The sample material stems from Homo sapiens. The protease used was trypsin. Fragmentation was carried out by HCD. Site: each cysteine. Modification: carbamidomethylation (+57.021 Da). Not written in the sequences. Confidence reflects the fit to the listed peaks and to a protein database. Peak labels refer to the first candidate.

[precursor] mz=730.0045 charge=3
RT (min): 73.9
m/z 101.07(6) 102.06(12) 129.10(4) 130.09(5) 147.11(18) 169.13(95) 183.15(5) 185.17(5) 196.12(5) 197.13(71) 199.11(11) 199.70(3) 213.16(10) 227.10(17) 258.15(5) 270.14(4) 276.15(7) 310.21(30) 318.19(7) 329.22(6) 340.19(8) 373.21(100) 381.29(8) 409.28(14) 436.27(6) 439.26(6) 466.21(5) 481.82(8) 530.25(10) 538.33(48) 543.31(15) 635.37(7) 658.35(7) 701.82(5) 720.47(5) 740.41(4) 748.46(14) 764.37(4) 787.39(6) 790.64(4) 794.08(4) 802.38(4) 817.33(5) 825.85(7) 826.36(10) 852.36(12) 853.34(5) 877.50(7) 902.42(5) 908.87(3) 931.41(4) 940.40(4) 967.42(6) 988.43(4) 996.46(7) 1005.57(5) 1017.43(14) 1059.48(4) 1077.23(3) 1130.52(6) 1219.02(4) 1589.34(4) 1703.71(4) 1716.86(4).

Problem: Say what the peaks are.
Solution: 147.11 = y1 | 276.15 = y2 | 373.21 = y3 | 543.31 = y5 | 658.35 = y6 | 787.39 = y7 | 902.42 = y8 | 1017.43 = y9 | 825.85 = y14++ | 996.46 = y17++ | 197.13 = b2 | 310.21 = b3 | 409.28 = b4 | 538.33 = b5 | 635.37 = b6 | 129.10 = y1-H2O | 130.09 = y1-NH3 | 258.15 = y2-H2O | 817.33 = y14-NH3++ | 169.13 = a2 | 381.29 = a4 | 185.17 = int. VI-CO | 199.11 = int. EP-CO | 213.16 = int. VI | 227.10 = int. EP | 340.19 = int. LPE | 439.26 = int. IVEP | 102.06 = E immonium

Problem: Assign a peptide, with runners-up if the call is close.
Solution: PVIVEPMEQ[Deamidated]FDDEDGLPEK
Assignment confidence: good, 90%
Other candidates: PVIVEPMEQFDDEDGLPEK picked at isotope +1 (speculative, 5%)

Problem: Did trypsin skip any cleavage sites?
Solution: There are none.

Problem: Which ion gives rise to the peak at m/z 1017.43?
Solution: mz=1017.43; ion=y9; description=the last 9 residues (DDEDGLPEK), charge 1+